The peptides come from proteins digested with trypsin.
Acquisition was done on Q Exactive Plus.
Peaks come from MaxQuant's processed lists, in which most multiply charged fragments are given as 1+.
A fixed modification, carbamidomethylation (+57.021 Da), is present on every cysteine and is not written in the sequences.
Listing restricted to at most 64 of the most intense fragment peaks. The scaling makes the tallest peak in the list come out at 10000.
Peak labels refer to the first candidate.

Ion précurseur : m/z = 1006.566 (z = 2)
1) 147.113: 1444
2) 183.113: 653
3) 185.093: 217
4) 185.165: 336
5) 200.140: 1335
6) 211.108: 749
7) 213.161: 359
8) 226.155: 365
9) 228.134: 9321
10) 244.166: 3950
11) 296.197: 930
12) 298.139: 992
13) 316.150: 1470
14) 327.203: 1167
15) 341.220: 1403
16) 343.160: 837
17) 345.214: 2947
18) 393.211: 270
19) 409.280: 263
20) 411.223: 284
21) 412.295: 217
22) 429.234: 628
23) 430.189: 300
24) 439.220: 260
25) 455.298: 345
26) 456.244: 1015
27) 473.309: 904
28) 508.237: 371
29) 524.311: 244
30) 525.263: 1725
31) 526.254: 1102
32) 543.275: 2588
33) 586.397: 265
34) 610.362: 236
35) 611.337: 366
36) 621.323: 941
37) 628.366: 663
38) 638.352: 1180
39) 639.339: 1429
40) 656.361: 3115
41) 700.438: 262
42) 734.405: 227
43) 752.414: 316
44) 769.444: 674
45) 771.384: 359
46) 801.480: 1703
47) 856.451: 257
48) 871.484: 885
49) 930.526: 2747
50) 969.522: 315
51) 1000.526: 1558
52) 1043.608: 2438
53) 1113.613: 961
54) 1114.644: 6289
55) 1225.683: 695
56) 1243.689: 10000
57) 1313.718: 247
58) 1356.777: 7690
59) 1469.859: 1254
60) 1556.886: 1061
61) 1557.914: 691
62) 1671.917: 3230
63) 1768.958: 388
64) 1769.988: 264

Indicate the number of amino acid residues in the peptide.
Peptide length = 18 residues.

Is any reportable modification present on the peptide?
Nope.

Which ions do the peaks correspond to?
147.113 [y1], 244.166 [y2], 345.214 [y3], 473.309 [y4], 586.397 [y5], 700.438 [y6], 801.480 [y7], 930.526 [y8], 1043.608 [y9], 1114.644 [y10], 1243.689 [y11], 1356.777 [y12], 1469.859 [y13], 1556.886 [y14], 1671.917 [y15], 228.134 [b2], 341.220 [b3], 456.244 [b4], 543.275 [b5], 656.361 [b6], 769.444 [b7], 969.522 [b9], 1768.958 [b16], 226.155 [y2-H2O], 327.203 [y3-H2O], 455.298 [y4-H2O], 1225.683 [y11-H2O], 211.108 [b2-NH3], 439.220 [b4-NH3], 525.263 [b5-H2O], 526.254 [b5-NH3], 638.352 [b6-H2O], 639.339 [b6-NH3], 752.414 [b7-NH3], 200.140 [a2], 628.366 [a6], 298.139 [IDS-H2O internal], 316.150 [IDS internal], 343.160 [NID internal], 429.234 [IDSL internal]

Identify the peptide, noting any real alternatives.
LNIDSLIEAIETNIKTPK
Certainty: very high